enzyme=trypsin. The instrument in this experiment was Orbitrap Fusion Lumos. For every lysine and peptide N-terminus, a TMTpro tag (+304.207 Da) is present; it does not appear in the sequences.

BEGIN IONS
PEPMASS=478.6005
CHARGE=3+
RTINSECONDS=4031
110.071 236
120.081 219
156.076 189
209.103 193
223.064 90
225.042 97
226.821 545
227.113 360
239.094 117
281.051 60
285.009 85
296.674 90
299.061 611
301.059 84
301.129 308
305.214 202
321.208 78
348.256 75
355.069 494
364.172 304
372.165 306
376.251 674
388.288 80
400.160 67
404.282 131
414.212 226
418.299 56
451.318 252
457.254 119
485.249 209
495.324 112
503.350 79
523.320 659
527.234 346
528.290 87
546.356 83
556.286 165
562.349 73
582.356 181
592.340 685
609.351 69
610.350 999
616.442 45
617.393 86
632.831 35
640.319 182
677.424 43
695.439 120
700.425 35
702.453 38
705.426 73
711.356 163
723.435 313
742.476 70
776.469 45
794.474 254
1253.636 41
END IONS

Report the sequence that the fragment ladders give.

The neutral mass calculated from the precursor m/z 478.6005 and charge 3+ is 1432.780 Da.

Here is the y series, read from the C-terminus and starting from water plus a proton (19.018):
y1 156.076: +137.058 = H
y2 227.113: +71.037 = A
y3 364.172: +137.059 = H
y4 527.234: +163.062 = Y
y5 640.319: +113.085 = L/I
y6 711.356: +71.037 = A
Between the last y ion and the whole peptide (MH+): 722.43 = a gap that this step does not resolve

Starting from a proton (1.007), the b series reads from the N-terminus:
b1 376.251: +375.244 = A with the terminal +304.21
b2 523.320: +147.069 = F
b3 610.350: +87.030 = S
b4 723.435: +113.085 = L/I
b5 794.474: +71.039 = A

Assigned peptide AFSLAIYHAH, theoretical mass 1432.779 Da. The steps do not tell L from I, so the letters chosen there are not shown by the ladders.

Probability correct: 99%
Annotated peaks: {"y1": 156.08, "y2": 227.11, "y3": 364.17, "y4": 527.23, "y5": 640.32, "y6": 711.36, "b1": 376.25, "b2": 523.32, "b3": 610.35, "b4": 723.44, "b5": 794.47, "y2-H2O": 209.10, "b3-H2O": 592.34, "b4-H2O": 705.43, "a1": 348.26, "a2": 495.32, "a3": 582.36, "a4": 695.44, "internal YH": 301.13, "internal YHA": 372.17, "internal IYH": 414.21, "internal AIYH": 485.25, "imm(H)": 110.07, "imm(F)": 120.08, "whole tag": 305.21}